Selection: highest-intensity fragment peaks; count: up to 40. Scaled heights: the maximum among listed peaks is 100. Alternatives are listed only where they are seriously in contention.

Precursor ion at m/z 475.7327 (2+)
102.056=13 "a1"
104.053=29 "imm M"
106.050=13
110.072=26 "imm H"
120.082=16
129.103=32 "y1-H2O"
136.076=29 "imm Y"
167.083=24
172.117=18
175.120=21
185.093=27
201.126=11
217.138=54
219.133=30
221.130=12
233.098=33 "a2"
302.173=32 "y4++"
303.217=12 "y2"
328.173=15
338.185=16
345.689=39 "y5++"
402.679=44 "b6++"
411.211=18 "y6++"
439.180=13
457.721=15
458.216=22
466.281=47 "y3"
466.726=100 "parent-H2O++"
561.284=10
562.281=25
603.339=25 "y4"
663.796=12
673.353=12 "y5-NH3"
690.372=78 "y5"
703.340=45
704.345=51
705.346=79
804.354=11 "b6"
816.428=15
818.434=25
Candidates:
1. EMSHYRK | high, 99%
Modifications: none; Chemical formula: C40H63N13O12S; Precursor mass error: +7.2 ppm; Intensity explained: 51%; Precursor neutral mass: 949.451 Da

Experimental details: The sample: material: cells; genotype: wild type; treatment: electron donor: ethanol; dose: 20 mM; medium: sulfate basal medium with cobalt and vitamin B12; time: mid-exponential phase. Peptides were produced with trypsin as the protease. The mass spectrometer used was Orbitrap Exploris 480, with HCD as the fragmentation method.